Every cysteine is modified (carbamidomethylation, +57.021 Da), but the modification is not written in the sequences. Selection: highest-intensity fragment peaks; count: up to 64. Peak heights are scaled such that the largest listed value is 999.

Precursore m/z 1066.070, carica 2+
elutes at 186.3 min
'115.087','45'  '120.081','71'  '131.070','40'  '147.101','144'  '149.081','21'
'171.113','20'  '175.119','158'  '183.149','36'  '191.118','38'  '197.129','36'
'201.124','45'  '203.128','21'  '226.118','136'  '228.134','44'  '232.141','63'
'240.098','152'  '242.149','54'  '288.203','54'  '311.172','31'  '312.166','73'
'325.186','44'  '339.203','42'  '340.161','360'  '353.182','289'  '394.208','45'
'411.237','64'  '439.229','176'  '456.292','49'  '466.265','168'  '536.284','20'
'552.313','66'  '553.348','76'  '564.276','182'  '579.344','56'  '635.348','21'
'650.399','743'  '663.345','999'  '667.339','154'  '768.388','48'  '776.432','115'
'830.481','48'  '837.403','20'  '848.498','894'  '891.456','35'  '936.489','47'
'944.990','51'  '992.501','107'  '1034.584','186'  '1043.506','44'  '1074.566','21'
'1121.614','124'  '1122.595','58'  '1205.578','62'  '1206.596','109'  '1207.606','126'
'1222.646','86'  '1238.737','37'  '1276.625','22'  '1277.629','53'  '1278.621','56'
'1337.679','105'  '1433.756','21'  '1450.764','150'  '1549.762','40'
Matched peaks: 175.12 [y1], 226.12 [int PQ], 242.15 [b2], 288.20 [y2], 339.20 [b3], 340.16 [int PQN], 439.23 [int PQNV], 456.29 [y4], 552.31 [int PQNVL], 553.35 [y5], 564.28 [b5-NH3], 650.40 [y6], 663.35 [b6-NH3], 667.34 [int PQNVLD], 776.43 [b7-NH3], 830.48 [y8-H2O], 848.50 [y8], 891.46 [b8-NH3], 936.49 [y17-NH3^2], 944.99 [y17^2], 992.50 [b9-NH3], 1034.58 [y9], 1121.61 [y10], 1222.65 [y11], 1337.68 [y12], 1433.76 [y13-NH3], 1450.76 [y13]
Ranking: {"QLPQNVLDTSWPTPPPALR at M+1": "90%"}
Modifications: none
Chemical formula: C97H152N26O28
Share of listed intensity explained: 70%
From protein: Unconventional myosin-Ic (MYO1C, O00159)
Position in protein: 823-841
Organism: Homo sapiens
Observed mass: 2130.125 Da (M+1 peak)

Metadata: Species sampled: Homo sapiens. Experimental condition: material: prostate tissue, FFPE radical prostatectomy; method: Super-SILAC spike-in standard, Q Exactive; extract: whole cell protein extract, FASP digest, SAX fractionation. The protease here was trypsin. MS/MS fragmentation: HCD.